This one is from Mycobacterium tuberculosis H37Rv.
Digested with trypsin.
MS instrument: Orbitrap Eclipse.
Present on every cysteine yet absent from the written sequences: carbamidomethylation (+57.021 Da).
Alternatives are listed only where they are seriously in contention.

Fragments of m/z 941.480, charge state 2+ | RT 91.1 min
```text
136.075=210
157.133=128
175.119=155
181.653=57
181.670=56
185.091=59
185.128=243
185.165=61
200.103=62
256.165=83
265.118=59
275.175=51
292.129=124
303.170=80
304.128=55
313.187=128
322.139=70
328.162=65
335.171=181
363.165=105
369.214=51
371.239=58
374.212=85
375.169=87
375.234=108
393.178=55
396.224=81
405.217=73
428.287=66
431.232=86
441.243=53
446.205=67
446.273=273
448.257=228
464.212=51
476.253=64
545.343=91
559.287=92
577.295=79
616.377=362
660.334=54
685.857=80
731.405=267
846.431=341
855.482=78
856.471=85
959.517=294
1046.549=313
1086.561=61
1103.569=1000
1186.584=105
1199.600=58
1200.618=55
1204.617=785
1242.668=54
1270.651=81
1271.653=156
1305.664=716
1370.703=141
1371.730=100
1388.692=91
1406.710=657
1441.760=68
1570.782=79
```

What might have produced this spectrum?
- LAAGYTTTGSIDDAVASLR, 99%

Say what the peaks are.
Imm-Y = 136.075 | a2 = 157.133 | y1 = 175.119 | b2 = 185.128 | AAG internal = 200.103 | b3 = 256.165 | YT internal = 265.118 | AGY internal = 292.129 | GYT-H2O internal = 304.128 | b4 = 313.187 | GYT internal = 322.139 | AAGY internal = 363.165 | y3 = 375.234 | AGYT internal = 393.178 | y4 = 446.273 | a5 = 448.257 | b5 = 476.253 | y5 = 545.343 | b6-H2O = 559.287 | b6 = 577.295 | y6 = 616.377 | b7-H2O = 660.334 | y7 = 731.405 | y8 = 846.431 | y9 = 959.517 | y10 = 1046.549 | y11 = 1103.569 | y12 = 1204.617 | y13 = 1305.664 | y14-H2O = 1388.692 | y14 = 1406.710

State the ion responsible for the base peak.
m/z 1103.569 corresponds to y11, i.e. the last 11 residues (GSIDDAVASLR), charge 1+.